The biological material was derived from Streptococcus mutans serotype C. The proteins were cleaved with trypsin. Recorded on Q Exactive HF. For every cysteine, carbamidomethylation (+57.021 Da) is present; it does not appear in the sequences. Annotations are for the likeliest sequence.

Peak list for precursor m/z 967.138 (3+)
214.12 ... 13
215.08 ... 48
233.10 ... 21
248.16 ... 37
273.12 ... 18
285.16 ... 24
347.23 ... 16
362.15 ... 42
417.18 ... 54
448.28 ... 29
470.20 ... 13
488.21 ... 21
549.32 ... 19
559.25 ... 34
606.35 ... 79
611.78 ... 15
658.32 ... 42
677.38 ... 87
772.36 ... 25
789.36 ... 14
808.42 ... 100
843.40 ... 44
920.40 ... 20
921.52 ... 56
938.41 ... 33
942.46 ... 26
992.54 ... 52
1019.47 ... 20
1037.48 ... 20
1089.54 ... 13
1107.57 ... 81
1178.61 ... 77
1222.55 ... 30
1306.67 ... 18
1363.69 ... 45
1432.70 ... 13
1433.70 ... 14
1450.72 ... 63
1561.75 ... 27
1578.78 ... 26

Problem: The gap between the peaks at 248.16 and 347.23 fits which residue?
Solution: The gap equals 99.07 and corresponds to valine (V), which has a residue mass of 99.07.

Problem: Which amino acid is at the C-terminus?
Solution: Lysine, i.e. K.

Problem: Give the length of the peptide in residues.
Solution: Residue count: 29.

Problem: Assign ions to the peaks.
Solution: {"248.16": "y2", "347.23": "y3", "448.28": "y4", "549.32": "y5", "606.35": "y6", "677.38": "y7", "808.42": "y8", "992.54": "y10", "1107.57": "y11", "1178.61": "y12", "1306.67": "y13", "1363.69": "y14", "1450.72": "y15", "1578.78": "y16", "233.10": "b2", "938.41": "b9", "1037.48": "b10", "1222.55": "b12", "1432.70": "y15-H2O", "1433.70": "y15-NH3", "1561.75": "y16-NH3", "215.08": "b2-H2O", "362.15": "b3-H2O", "920.40": "b9-H2O", "1019.47": "b10-H2O", "214.12": "VN internal", "273.12": "QSG internal", "285.16": "AVN internal", "417.18": "PGFD internal", "488.21": "PGFDA internal", "559.25": "PGFDAA internal"}

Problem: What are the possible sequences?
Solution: MTFPGFDAAVNAVQSGQADALMAGTTVTK (prob. 99%)